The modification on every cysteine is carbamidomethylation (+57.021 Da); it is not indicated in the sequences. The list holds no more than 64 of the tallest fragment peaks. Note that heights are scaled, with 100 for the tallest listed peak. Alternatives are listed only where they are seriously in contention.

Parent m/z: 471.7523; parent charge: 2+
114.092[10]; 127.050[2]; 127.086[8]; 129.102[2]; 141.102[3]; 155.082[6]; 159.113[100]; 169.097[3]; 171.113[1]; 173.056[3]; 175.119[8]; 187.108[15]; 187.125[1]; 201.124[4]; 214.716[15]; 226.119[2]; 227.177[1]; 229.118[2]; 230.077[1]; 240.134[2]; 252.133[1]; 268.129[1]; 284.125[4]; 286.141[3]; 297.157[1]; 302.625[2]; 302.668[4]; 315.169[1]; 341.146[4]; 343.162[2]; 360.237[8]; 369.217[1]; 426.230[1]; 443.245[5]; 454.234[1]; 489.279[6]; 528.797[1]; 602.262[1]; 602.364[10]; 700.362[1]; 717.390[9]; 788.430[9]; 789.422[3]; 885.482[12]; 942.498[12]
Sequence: GPADLEGKR
Confidence: 0.99
Calculated monoisotopic mass: 941.4930 Da
Precursor error: -3.2 ppm
Share of listed intensity explained: 37%
Backbone bonds with an ion: 7 of 8
Order not fixed by the main ion series: G7-K8
What each peak is:
y_8: 885.482
precursor: 942.498
y_5: 602.364
y_7: 788.430
y_6: 717.390
y_1: 175.119
y_3: 360.237
a_2: 127.086
b_2: 155.082
y_4: 489.279
y_8++: 443.245
PAD internal: 284.125
b_4: 341.146
b_3: 226.119
EGK internal: 315.169
b_5: 454.234
y_6-NH3: 700.362
EGK-H2O internal: 297.157

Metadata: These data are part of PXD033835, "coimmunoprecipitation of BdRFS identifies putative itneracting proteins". Sample origin: Brachypodium distachyon. Recorded for this sample: material: leaf; health: healthy; extract: co-immunoprecipitation eluate, in-gel trypsin digest. Digested with trypsin. Instrument and fragmentation method: Q Exactive HF, HCD.